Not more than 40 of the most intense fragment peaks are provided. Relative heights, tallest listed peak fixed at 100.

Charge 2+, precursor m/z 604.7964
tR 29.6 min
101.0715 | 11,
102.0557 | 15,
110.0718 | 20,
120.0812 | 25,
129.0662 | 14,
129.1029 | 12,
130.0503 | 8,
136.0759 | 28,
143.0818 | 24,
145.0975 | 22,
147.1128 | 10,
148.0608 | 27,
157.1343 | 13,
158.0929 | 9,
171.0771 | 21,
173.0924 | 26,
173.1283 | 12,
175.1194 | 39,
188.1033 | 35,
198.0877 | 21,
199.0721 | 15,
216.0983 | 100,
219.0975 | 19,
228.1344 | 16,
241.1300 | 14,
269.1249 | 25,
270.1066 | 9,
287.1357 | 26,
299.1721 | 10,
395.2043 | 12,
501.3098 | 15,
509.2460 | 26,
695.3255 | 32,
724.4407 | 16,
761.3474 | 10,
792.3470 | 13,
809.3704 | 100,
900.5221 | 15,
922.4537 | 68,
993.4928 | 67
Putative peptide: NTAINWNGYR - 99%
Formula: C53H77N17O16
Error: +4.0 ppm
Intensity explained: 70%
Observed mass: 1207.578 Da
Peak assignments:
Y immonium	136.0759
int TA-CO	145.0975
y1-NH3	158.0929
int TA	173.0924
y1	175.1194
a2	188.1033
b2-H2O	198.0877
b2-NH3	199.0721
b2	216.0983
int IN	228.1344
b3-H2O	269.1249
b3-NH3	270.1066
b3	287.1357
int AIN	299.1721
y3	395.2043
y4	509.2460
y5	695.3255
y6-NH3	792.3470
y6	809.3704
y7	922.4537
y8	993.4928

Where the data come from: The digest was prepared with trypsin. The peptides were measured on Q Exactive.